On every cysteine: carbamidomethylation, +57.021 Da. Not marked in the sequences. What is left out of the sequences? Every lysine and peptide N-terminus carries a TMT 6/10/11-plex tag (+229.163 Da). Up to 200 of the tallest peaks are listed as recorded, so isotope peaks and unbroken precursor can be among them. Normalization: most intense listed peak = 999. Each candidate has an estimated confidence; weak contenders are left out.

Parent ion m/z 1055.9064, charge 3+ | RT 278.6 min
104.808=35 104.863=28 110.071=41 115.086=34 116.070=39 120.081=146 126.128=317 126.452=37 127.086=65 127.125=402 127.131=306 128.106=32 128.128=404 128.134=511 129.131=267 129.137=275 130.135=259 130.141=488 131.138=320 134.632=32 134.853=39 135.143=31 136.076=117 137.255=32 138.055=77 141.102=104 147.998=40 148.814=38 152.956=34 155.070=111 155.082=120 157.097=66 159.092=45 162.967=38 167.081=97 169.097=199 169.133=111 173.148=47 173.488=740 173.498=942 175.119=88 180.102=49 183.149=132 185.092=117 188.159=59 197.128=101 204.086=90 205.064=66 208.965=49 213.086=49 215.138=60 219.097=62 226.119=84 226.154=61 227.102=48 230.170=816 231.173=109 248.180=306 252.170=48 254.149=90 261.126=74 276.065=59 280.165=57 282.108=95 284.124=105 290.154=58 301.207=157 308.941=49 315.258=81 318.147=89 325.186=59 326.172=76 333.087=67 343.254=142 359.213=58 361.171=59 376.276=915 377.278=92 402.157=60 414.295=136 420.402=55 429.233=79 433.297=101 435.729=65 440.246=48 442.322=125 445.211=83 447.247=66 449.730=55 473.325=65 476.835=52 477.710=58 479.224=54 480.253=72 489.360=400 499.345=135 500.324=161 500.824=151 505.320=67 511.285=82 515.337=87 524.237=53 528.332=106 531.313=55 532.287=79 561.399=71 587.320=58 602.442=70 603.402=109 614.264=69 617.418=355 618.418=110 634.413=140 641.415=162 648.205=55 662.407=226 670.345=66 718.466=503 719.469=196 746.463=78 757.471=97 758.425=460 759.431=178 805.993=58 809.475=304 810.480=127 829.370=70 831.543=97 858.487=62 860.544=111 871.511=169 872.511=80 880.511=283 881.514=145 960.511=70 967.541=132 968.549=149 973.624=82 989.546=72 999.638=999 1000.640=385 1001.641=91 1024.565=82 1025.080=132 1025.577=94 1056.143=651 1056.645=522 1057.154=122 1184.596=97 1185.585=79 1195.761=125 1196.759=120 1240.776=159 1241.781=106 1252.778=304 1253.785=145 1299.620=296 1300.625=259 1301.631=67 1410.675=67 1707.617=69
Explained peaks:
376.276: y1 +K
489.360: y2 +L
617.418: y4 +GA
718.466: y5 +T
831.543: y6 +I
999.638: y8 +PA
500.324: y8(2+)
1195.761: y10 +PV
1252.778: y11 +G
343.254: b1 +I
442.322: b2 +V
499.345: b3 +G
662.407: b4 +Y
809.475: b5 +F
880.511: b6 +A
967.541: b7 +S
1024.565: b8 +G
1184.596: b9 +C
1299.620: b10 +D
315.258: a1
634.413: a4
254.149: int GPV
318.147: int IM[+15.9949]G
325.186: int GIGP
333.087: int GCD
440.246: int PAITG
445.211: int PSIM[+15.9949]
511.285: int PAITGA
120.081: immonium F
136.076: immonium Y
230.170: whole tag
126.128: tag reporter
127.125: tag reporter
127.131: tag reporter
128.128: tag reporter
128.134: tag reporter
129.131: tag reporter
129.137: tag reporter
130.135: tag reporter
130.141: tag reporter
131.138: tag reporter
231.173: whole tag iso1
377.278: y1 iso1
500.824: y8(2+) iso1
618.418: y4 iso1
719.469: y5 iso1
810.480: b5 iso1
881.514: b6 iso1
968.549: b7 iso1
1000.640: y8 iso1
1001.641: y8 iso2
1196.759: y10 iso1
1253.785: y11 iso1
1300.625: b10 iso1
1301.631: b10 iso2
Potential peptides:
#1 IVGYFASGCDPSIM[+15.9949]GIGPVPAITGALK - 0.99
Precursor mass error: -1.4 ppm; Matched intensity: 54%; Taxon: Sus scrofa; Observed mass: 3164.697 Da; Stretches of unproven order: P11-I16, P18-V19, P20-A21, G24-A25
Apparently also in the isolation window: AITQDLPGLLGSLGLGK, charge 2, m/z 1056.14; its peaks: y2 433.297, b3 515.337, y4 603.402, b5 758.425, y7 860.544, b6 871.511, y8 973.624, b8 1025.577, y11 1240.776

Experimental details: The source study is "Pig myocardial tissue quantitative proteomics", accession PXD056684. The biological source of the sample is Sus scrofa domesticus. Conditions of this sample: strain: Large White; material: myocardial tissue. Proteolysis was carried out with trypsin. The instrument in this experiment was Orbitrap Fusion; ions were fragmented by HCD.